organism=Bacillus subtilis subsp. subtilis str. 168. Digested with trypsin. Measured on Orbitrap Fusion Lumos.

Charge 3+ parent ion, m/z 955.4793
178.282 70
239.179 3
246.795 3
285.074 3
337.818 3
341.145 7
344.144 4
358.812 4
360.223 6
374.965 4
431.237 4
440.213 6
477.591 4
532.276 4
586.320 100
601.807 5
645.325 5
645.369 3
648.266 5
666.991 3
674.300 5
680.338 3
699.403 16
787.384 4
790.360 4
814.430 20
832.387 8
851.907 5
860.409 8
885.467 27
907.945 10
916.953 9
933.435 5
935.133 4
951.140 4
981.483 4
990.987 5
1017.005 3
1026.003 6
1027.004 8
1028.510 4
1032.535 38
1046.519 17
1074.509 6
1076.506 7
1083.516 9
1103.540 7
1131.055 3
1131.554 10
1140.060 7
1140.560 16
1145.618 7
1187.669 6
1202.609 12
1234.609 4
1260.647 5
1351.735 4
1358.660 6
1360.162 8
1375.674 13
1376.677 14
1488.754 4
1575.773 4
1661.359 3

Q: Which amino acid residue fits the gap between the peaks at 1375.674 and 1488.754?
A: The peaks are 113.080 apart, matching leucine or isoleucine (L/I) with residue mass 113.084.

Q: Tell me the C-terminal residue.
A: Lysine [K].

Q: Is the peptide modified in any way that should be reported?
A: Yes, oxidation on M5.

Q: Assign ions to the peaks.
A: y3 360.223, y5 586.320, y6 699.403, y7 814.430, y8 885.467, y9 1032.535, y10 1145.618, y11 1260.647, y12 1375.674, y13 1488.754, b5 648.266, b7 832.387, b8 933.435, b9 1046.519, b10 1103.540, b11 1202.609, b11++ 601.807, b12++ 645.325, b13 1376.677, b16++ 860.409, b17++ 916.953, b19++ 1026.003, b20++ 1083.516, b21++ 1140.060, b9-H2O 1028.510, b13-H2O 1358.660, b17-H2O++ 907.945, b18-H2O++ 981.483, b19-H2O++ 1017.005, b20-H2O++ 1074.509, b21-H2O++ 1131.055, b21-NH3++ 1131.554, internal PEN 341.145, internal IDD 344.144, internal PENV 440.213, b21++ M+1 1140.560

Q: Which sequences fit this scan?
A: DKQEM[Oxidation]LATIGVSSIDDLFADIPENVK
P(correct): 0.99

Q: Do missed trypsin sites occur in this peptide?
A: 1 altogether: after K2.

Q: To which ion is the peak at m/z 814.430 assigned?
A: The signal at m/z 814.430 corresponds to y7, namely the last 7 residues (DIPENVK), charge 1+.